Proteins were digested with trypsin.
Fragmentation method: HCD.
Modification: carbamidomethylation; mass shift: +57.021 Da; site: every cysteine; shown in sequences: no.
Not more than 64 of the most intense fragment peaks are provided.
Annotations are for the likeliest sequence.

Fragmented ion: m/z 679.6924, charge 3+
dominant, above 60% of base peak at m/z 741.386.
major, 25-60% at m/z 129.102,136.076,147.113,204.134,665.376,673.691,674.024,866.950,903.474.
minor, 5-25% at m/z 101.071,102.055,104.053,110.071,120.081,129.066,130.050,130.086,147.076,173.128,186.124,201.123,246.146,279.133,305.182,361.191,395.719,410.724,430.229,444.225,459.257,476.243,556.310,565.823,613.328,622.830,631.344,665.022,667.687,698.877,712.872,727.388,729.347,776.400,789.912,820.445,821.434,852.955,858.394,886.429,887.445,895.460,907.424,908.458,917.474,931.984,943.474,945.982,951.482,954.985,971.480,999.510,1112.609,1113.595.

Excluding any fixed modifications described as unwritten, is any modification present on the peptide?
Modifications to report: none.

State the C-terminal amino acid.
K, that is, lysine.

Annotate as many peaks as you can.
| m/z | ion |
|---|---|
| 147.113 | y1 |
| 204.134 | y2 |
| 305.182 | y3 |
| 459.257 | y5 |
| 556.310 | y6 |
| 613.328 | y7 |
| 776.400 | y8 |
| 907.424 | y9 |
| 395.719 | b6^2+ |
| 565.823 | b9^2+ |
| 631.344 | b10^2+ |
| 712.872 | b11^2+ |
| 741.386 | b12^2+ |
| 789.912 | b13^2+ |
| 866.950 | b15^2+ |
| 917.474 | b16^2+ |
| 945.982 | b17^2+ |
| 129.102 | y1-18 |
| 130.086 | y1-17 |
| 186.124 | y2-18 |
| 887.445 | b7-17 |
| 444.225 | b7-17^2+ |
| 622.830 | b10-17^2+ |
| 908.458 | b16-18^2+ |
| 673.691 | precursor-18^3+ |
| 674.024 | precursor-17^3+ |
| 173.128 | int SL-28 |
| 201.123 | int SL |
| 104.053 | M immonium |
| 136.076 | Y immonium |

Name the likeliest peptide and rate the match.
NRSLYRNILMYGPPGTGK
Match confidence: firm

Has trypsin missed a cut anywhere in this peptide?
2, namely after R2 and R6.

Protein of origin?
ATPase family AAA domain-containing protein 3A (ATAD3A, Q9NVI7), residues 341 to 358.

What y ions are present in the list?
y1, y2, y3, y5, y6, y7, y8 and y9.